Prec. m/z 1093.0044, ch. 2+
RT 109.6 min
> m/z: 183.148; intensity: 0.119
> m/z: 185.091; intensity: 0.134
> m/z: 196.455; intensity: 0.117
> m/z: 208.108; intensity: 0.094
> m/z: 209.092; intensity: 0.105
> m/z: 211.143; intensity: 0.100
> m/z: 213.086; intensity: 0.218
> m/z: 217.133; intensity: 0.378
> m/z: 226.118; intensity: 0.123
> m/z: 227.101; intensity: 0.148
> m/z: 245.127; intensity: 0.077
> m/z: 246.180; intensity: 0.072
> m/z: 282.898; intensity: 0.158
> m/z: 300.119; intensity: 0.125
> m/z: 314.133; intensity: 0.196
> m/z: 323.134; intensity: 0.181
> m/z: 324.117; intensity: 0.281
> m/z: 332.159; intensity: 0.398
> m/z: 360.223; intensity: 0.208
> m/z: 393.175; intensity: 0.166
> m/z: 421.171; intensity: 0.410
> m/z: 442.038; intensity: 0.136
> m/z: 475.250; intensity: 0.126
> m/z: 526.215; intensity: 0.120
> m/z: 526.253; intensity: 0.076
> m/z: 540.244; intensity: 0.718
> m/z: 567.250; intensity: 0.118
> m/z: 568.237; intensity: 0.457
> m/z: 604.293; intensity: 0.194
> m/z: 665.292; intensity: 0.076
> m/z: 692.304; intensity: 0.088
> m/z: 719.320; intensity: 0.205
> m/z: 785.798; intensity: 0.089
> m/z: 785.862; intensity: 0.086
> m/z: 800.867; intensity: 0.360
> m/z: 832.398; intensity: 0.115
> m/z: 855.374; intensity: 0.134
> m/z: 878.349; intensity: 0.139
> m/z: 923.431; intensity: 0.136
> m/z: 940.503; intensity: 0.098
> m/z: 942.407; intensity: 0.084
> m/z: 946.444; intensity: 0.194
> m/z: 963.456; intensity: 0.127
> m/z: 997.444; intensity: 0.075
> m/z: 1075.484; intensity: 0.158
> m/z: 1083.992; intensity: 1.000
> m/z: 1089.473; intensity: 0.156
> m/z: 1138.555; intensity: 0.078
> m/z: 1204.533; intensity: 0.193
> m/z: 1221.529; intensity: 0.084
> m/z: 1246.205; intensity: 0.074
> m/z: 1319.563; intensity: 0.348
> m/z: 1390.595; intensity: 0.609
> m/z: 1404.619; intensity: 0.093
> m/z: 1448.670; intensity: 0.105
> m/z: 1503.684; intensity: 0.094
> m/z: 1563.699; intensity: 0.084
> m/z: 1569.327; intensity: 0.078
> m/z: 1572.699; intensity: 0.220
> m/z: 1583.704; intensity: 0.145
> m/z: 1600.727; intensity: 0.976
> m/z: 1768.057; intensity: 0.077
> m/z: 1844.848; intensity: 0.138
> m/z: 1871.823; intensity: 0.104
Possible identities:
#1 QPDPFPLADEENLDEDNVK - 99%
Modified residues: none; Chemical formula: C94H141N23O37; Calculated mass: 2183.9859 Da; Error: +3.8 ppm; Share of listed intensity explained: 67%; Backbone bonds with an ion: 15 of 18; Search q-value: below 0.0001; Observed mass: 2183.994 Da; Residues the ladder does not order: Q1-P2, P4-F5, V18-K19
Identified fragments:
p-H2O^2: 1083.99
y14: 1600.73
y12: 1390.60
b5-NH3: 568.24
b4-NH3: 421.17
int(PF-CO): 217.13
y14^2: 800.87
y11: 1319.56
b3-NH3: 324.12
int(PD): 213.09
y3: 360.22
y6: 719.32
y5: 604.29
y8: 946.44
y10: 1204.53
b3-H2O: 323.13
y9: 1075.48
y14-NH3: 1583.70
y16: 1844.85
int(PD-CO): 185.09
b9-H2O: 963.46
y4: 475.25
b2: 226.12
int(PL-CO): 183.15
b5-H2O: 567.25
y7: 832.40
b13-H2O: 1448.67
b2-NH3: 209.09
int(PL): 211.14
b2-H2O: 208.11
y13: 1503.68
b11-H2O: 1221.53
b14-H2O: 1563.70
int(PF): 245.13
b6-NH3: 665.29
int(PLADE): 526.25
y2: 246.18

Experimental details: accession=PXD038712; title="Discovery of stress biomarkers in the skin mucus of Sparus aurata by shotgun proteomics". The origin of the sample is Sparus aurata. Recorded for this sample: material: skin mucus; treatment: hypoxia. Proteins were proteolysed with trypsin. Spectra were acquired on Q Exactive.